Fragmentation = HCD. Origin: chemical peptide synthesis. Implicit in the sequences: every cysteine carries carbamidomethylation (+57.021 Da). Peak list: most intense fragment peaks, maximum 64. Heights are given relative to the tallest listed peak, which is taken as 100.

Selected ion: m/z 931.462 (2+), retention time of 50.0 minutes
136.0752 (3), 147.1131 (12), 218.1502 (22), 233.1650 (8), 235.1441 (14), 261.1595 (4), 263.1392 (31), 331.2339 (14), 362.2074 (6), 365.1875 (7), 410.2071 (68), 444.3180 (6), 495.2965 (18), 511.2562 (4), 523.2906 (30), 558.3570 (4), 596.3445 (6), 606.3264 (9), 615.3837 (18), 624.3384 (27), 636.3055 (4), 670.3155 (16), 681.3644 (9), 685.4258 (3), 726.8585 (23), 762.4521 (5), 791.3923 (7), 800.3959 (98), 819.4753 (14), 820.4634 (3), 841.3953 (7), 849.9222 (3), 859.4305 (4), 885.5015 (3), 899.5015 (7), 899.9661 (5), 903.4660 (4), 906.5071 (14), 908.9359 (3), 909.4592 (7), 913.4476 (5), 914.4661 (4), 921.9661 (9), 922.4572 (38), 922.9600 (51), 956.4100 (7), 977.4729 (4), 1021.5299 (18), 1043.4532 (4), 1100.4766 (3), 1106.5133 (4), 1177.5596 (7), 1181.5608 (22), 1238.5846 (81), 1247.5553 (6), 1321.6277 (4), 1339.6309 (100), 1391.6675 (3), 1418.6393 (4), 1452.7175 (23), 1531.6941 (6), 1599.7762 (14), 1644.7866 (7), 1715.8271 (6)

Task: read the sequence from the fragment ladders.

A precursor at m/z 931.462 with charge 2+ means a neutral mass of 1860.909 Da.

Take water plus a proton (19.018) as the start and read the y series from the C-terminus:
y1 147.1131: +128.0953 = K
y2 218.1502: +71.0371 = A
y3 331.2339: +113.0837 = L/I
y4 444.3180: +113.0841 = L/I
y5 558.3570: +114.0390 = N
y6 615.3837: +57.0267 = G
y7 762.4521: +147.0684 = F
y8 819.4753: +57.0232 = G
y9 906.5071: +87.0318 = S
y10 1021.5299: +115.0228 = D
y11 1181.5608: +160.0309 = C(+57.02)
y12 1238.5846: +57.0238 = G
y13 1339.6309: +101.0463 = T
y14 1452.7175: +113.0866 = L/I
y15 1599.7762: +147.0587 = F
What is left from the last y ion to MH+: 262.14 = a gap (could be V + Y, in either order)

The b series is read from the N-terminus and starts from a proton (1.007):
b2 263.1392: +262.1319 = a gap (could be V + Y, in either order)
b3 410.2071: +147.0679 = F
b4 523.2906: +113.0835 = L/I
b5 624.3384: +101.0478 = T
b6 681.3644: +57.0260 = G
b7 841.3953: +160.0309 = C(+57.02)
b8 956.4100: +115.0147 = D
b9 1043.4532: +87.0432 = S
b10 1100.4766: +57.0234 = G
b11 1247.5553: +147.0787 = F
b 1531.6941: +284.1388 = a gap (could be F + H, in either order)
b 1644.7866: +113.0925 = L/I
b 1715.8271: +71.0405 = A
The gap from the last b ion to the whole peptide (MH+, less water) is 128.08, which corresponds to K

Together the steps give <262.1319>FLTGCDSGFGNLLAK, with each open stretch written as its mass. L = Leu or Ile.

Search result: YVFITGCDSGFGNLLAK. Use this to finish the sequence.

The gap of 262.1319 is YV, calculated 262.132.
Total: 1860.908 Da calculated, 1860.909 Da from the precursor.

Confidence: very high, 99%
Ions assigned:
y1+: 147.1131
y2+: 218.1502
y3+: 331.2339
y4+: 444.3180
y5+: 558.3570
y6+: 615.3837
y7+: 762.4521
y8+: 819.4753
y9+: 906.5071
y10+: 1021.5299
y11+: 1181.5608
y12+: 1238.5846
y13+: 1339.6309
y13++: 670.3155
y14+: 1452.7175
y14++: 726.8585
y15+: 1599.7762
y15++: 800.3959
y16++: 849.9222
b2+: 263.1392
b3+: 410.2071
b4+: 523.2906
b5+: 624.3384
b6+: 681.3644
b7+: 841.3953
b8+: 956.4100
b9+: 1043.4532
b10+: 1100.4766
b11+: 1247.5553
b14+: 1531.6941
b15+: 1644.7866
b16+: 1715.8271
y13-H2O+: 1321.6277
y15-H2O++: 791.3923
b5-H2O+: 606.3264
a2+: 235.1441
a4+: 495.2965
a5+: 596.3445
parent-H2O++: 922.4572
parent-NH3++: 922.9600
int FI-CO: 233.1650
int FI: 261.1595
int FIT: 362.2074
immonium Y: 136.0752